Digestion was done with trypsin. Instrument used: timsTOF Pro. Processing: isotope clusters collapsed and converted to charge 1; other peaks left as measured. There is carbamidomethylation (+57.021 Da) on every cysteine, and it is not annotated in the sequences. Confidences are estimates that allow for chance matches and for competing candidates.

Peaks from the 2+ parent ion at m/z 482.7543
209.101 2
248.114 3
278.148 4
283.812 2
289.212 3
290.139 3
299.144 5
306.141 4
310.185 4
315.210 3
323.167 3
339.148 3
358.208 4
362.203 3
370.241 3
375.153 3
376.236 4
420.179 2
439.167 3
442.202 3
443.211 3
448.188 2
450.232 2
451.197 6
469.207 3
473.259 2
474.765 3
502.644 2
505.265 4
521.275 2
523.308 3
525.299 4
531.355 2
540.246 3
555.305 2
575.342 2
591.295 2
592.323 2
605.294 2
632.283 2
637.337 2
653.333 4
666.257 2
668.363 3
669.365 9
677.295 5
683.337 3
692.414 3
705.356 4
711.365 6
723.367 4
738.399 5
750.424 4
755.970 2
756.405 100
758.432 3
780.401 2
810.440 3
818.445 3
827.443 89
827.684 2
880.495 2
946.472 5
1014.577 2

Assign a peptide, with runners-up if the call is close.
HASFFSLR
Confidence: highly likely

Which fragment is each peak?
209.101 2 b(2)
248.114 3 ?
278.148 4 ?
283.812 2 ?
289.212 3 ?
290.139 3 ?
299.144 5 ?
306.141 4 internal-ASF
310.185 4 ?
315.210 3 ?
323.167 3 ?
339.148 3 ?
358.208 4 y(3)-NH3
362.203 3 ?
370.241 3 ?
375.153 3 ?
376.236 4 ?
420.179 2 ?
439.167 3 ?
442.202 3 ?
443.211 3 b(4)
448.188 2 ?
450.232 2 ?
451.197 6 ?
469.207 3 internal-SFFS
473.259 2 ?
474.765 3 ?
502.644 2 ?
505.265 4 ?
521.275 2 ?
523.308 3 ?
525.299 4 ?
531.355 2 ?
540.246 3 ?
555.305 2 ?
575.342 2 ?
591.295 2 ?
592.323 2 ?
605.294 2 ?
632.283 2 ?
637.337 2 ?
653.333 4 ?
666.257 2 ?
668.363 3 ?
669.365 9 y(5)
677.295 5 b(6)
683.337 3 ?
692.414 3 ?
705.356 4 ?
711.365 6 ?
723.367 4 ?
738.399 5 y(6)-H2O
750.424 4 ?
755.970 2 ?
756.405 100 y(6)
758.432 3 ?
780.401 2 ?
810.440 3 ?
818.445 3 ?
827.443 89 y(7)
827.684 2 ?
880.495 2 ?
946.472 5 ?
1014.577 2 ?